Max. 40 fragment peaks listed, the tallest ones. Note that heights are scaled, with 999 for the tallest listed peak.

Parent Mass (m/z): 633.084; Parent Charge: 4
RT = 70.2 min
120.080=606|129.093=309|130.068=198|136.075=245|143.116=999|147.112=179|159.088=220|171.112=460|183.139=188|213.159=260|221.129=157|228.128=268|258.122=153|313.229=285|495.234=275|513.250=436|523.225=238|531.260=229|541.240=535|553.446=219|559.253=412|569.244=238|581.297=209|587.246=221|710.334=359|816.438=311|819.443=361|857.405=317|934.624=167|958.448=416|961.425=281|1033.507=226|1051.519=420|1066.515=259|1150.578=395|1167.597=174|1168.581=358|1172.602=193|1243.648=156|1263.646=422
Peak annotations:
ion	m/z
immonium F	120.080
a2+	143.116
y1+	147.112
b2+	171.112
y7+	816.438
y10+	1172.602
y11+	1243.648
Proposed sequence: GLGSSGAAVVAGVM(ox)LANEIGQLHFSK
Match confidence: 60%
Neutral mass: 2528.307 Da
Probably co-isolated: GLGIAWEPLTFEEYAAK/3 at m/z 632.33, with y6+ 710.334, y7+ 857.405, y8+ 958.448, y10+ 1168.581

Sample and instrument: Peptides were produced with trypsin as the protease.